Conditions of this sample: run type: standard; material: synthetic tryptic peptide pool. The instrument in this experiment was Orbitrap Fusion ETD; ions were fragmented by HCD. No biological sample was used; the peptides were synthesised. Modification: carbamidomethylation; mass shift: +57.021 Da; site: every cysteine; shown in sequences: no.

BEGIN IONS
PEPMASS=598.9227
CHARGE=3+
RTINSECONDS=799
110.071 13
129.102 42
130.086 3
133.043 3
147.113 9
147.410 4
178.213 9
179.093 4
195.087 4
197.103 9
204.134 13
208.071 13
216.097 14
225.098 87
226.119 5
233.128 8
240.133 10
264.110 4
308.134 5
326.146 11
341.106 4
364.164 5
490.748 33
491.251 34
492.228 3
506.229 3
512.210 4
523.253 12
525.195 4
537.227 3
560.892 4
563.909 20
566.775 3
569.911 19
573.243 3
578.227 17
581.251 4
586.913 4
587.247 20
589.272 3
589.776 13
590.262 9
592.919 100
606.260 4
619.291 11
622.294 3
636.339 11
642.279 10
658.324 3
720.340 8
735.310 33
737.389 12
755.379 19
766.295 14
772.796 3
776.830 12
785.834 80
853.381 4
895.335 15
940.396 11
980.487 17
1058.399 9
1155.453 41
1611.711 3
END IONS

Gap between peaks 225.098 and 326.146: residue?
For a gap of 101.048, the match is threonine (T), with residue mass 101.048.

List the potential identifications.
  SHTGEKPYECNQCGK, 0.99

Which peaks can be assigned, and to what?
592.919 precursor-H2O+++, 225.098 b2, 785.834 y13++, 129.102 y1-H2O, 1155.453 y9, 735.310 y12++, 569.911 y14+++, 578.227 y9++, 895.335 y7, 766.295 y6, 204.134 y2, 110.071 immonium H, 776.830 y13-H2O++, 326.146 b3, 642.279 y10++, 1058.399 y8, 197.103 a2, 147.113 y1, 364.164 y3, 308.134 b3-H2O, 606.260 y5, 512.210 b5, 130.086 y1-NH3, 622.294 b6-H2O, 492.228 y4, 506.229 b9-H2O++, 133.043 immonium C(cam)